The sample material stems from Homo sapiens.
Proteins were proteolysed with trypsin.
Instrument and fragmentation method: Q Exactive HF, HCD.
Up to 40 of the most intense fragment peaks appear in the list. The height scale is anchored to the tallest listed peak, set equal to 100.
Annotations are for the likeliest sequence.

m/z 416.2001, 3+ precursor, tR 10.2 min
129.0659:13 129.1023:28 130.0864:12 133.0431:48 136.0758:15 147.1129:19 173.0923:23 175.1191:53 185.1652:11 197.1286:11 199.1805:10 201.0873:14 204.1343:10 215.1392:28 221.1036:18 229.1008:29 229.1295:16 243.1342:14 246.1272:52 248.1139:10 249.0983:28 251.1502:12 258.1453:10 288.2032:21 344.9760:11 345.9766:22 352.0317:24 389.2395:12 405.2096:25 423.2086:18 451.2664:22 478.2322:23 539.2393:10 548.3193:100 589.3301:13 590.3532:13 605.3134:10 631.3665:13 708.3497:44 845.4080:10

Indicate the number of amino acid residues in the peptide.
It contains 9 residues.

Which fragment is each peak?
133.0431 is a1+ | 136.0758 is imm(Y) | 175.1191 is y1+ | 246.1272 is a2+ | 288.2032 is y2+ | 423.2086 is y6++ | 451.2664 is y3+ | 539.2393 is b4+ | 548.3193 is y4+ | 708.3497 is y5+ | 845.4080 is y6+

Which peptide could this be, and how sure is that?
C(+57.02)LQHC(+57.02)PYLR
ID confidence: 99%

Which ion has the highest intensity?
Peak m/z 548.3193 -> y4+: the last 4 residues (PYLR), charge 1+.

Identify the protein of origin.
NACHT, LRR and PYD domains-containing protein 5 (NLRP5, P59047), residues 726 to 734.

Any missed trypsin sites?
None were missed.